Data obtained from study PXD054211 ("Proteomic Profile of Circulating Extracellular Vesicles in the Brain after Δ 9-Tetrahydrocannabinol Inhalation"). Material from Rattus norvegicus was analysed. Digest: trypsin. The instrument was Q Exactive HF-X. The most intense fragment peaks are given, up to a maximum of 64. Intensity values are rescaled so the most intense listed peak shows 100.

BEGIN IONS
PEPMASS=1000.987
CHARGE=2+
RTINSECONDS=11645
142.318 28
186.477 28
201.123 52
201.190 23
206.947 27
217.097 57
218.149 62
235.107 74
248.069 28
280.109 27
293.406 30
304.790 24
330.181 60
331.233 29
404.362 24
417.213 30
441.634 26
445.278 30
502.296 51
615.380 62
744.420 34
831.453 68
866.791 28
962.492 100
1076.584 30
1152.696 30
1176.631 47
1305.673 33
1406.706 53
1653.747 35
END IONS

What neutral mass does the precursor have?
Neutral mass = 2 × (m/z − 1.00728) = 1999.959 Da.

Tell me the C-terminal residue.
K = lysine.

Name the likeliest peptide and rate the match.
FSLSC(cam)TETLMSELGNIAK
Probability: 0.99

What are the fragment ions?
{"y2-NH3": 201.123, "b2-H2O": 217.097, "y2": 218.149, "b2": 235.107, "int SC(cam)": 248.069, "b3-H2O": 330.181, "y3": 331.233, "b4-H2O": 417.213, "y4": 445.278, "y5": 502.296, "y6": 615.380, "y7": 744.420, "y8": 831.453, "y9": 962.492, "y11": 1176.631, "y12": 1305.673, "y13": 1406.706}

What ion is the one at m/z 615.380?
m/z 615.380 is labelled y6, which refers to the last 6 residues (LGNIAK), charge 1+.

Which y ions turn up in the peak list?
y2, y3, y4, y5, y6, y7, y8, y9, y11, y12 and y13.

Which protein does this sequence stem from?
Guanine deaminase (Gda, Q9WTT6), residues 214 to 231.